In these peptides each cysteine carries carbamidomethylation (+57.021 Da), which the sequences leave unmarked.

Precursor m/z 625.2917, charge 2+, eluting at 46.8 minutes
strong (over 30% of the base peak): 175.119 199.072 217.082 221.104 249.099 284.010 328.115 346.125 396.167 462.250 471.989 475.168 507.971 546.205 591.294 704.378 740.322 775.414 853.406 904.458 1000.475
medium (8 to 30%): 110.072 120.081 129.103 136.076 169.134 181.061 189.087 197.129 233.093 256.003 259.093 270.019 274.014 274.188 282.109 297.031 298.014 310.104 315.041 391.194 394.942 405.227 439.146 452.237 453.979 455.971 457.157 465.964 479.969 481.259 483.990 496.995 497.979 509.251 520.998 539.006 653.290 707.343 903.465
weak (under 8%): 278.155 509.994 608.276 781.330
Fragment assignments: y1 +R = 175.119; y2 +V = 274.188; y3 +M = 405.227; y4 +G = 462.250; y5 +E = 591.294; y6 +L = 704.378; y7 +A = 775.414; y8 +E = 904.458; b2 +[+42.0106]-SS = 217.082; b3 +E = 346.125; b4 +E = 475.168; b5 +A = 546.205; b2-H2O = 199.072; b3-H2O = 328.115; b4-H2O = 457.157; a2 = 189.087; EE internal = 259.093
Leading candidate: [+42.0106]-SSEEALEGMVR (prob. 99%)
Mods: acetylation on the N-terminus
Calculated monoisotopic mass: 1248.5656 Da
Precursor mass error: +2.6 ppm
Measured neutral mass: 1248.569 Da
Order not fixed by the main ion series: S1-S2

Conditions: This one is from Homo sapiens. Fragmentation mode: HCD.